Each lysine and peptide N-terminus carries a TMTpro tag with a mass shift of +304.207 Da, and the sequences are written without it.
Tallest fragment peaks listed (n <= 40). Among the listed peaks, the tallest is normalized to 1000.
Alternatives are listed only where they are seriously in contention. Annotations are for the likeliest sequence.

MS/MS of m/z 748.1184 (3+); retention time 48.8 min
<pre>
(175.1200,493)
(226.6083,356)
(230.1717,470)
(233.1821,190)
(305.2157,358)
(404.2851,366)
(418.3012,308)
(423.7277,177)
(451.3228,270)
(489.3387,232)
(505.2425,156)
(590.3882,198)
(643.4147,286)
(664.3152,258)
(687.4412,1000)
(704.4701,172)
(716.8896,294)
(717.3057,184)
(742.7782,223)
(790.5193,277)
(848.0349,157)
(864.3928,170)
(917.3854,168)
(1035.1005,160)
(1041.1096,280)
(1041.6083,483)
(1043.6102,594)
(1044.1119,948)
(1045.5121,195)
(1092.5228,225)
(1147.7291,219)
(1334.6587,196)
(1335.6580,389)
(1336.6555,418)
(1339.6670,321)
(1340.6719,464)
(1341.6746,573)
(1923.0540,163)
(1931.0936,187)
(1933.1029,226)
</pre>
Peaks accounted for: 175.1200 (y1); 664.3152 (b3); 590.3882 (y2-NH3); 305.2157 (cleaved tag)
ID: EDDKPETVIKR - tentative, 60%
Precursor neutral mass: 2241.333 Da

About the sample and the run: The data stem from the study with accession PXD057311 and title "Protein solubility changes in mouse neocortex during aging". The sample comes from Mus musculus. Conditions of this sample: run type: fraction series; material: neocortex; fraction: basic pH fraction 64. The protease used was trypsin. Mass spectrometer: Orbitrap Exploris 480. Fragmentation method: HCD.